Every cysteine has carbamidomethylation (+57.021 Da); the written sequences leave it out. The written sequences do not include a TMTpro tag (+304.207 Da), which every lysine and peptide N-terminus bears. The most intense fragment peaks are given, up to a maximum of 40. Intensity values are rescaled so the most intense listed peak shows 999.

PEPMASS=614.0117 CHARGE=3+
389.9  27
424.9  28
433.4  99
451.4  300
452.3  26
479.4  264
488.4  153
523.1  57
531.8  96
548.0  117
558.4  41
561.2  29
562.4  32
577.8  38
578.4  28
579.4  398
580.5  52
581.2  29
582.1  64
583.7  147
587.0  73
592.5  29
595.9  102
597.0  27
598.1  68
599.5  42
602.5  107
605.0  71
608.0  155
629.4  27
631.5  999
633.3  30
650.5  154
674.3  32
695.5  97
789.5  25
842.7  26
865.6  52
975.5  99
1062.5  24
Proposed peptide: PGVACSVSQAQK [0.99]
PTMs: only the fixed ones | Monoisotopic mass: 1839.0170 Da | Bond coverage: 8 of 11 | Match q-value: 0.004 | Taxon: Homo sapiens | Measured neutral mass: 1839.013 Da | Residues whose order the peaks leave open: P1-V3, S6-V7
Ion assignments: 451.4 (y1), 579.4 (y2), 650.5 (y3), 389.9 (y4++), 865.6 (y5), 558.4 (b3), 629.4 (b4), 789.5 (b5), 975.5 (b7), 488.4 (b7++), 1062.5 (b8), 531.8 (b8++), 595.9 (b9++), 631.5 (b10++), 695.5 (b11++), 562.4 (y2-NH3), 479.4 (b7-H2O++), 433.4 (y5++ or y1-H2O), 608.0 (precursor-H2O+++), 452.3 (y1 13C), 580.5 (y2 13C)

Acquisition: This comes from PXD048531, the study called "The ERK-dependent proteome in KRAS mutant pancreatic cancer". The specimen is from Homo sapiens. Experimental condition: material: cultured cells; health: pancreatic ductal adenocarcinoma (KRAS mutant); extract: total peptides (global proteome); multiplexed conditions: SCH772984 1 uM vs vehicle (DMSO), 1 h and 24 h; fraction: 8. Peptides were produced with trypsin as the protease. Recorded with CID fragmentation (instrument: Orbitrap Fusion Lumos). Fragment masses are of low resolution, good to about 0.5 m/z.